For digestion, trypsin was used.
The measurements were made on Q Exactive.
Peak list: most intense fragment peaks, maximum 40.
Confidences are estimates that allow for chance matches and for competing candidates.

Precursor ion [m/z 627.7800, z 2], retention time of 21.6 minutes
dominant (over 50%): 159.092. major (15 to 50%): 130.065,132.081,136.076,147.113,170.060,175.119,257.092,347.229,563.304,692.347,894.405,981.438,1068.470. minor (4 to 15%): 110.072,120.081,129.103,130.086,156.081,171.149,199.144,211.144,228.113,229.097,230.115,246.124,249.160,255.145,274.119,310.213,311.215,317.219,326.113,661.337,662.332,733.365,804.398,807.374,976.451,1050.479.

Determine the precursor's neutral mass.
Multiplying (m/z − 1.00728) by 2 gives a neutral mass of 1253.545 Da.

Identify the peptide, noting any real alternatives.
WSSSDESESLK [very high]

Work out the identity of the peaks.
y1-H2O+ = 129.103 | y1-NH3+ = 130.086 | y1+ = 147.113 | imm(W) = 159.092 | a2+ = 246.124 | b2+ = 274.119 | y3+ = 347.229 | y5+ = 563.304 | y6+ = 692.347 | y7+ = 807.374 | y8+ = 894.405 | y9+ = 981.438 | y10+ = 1068.470

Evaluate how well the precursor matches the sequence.
theoretical_mz=627.7779; error=+3.4 ppm.

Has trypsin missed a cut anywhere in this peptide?
There are none.

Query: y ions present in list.
y1, y3, y5, y6, y7, y8, y9 and y10.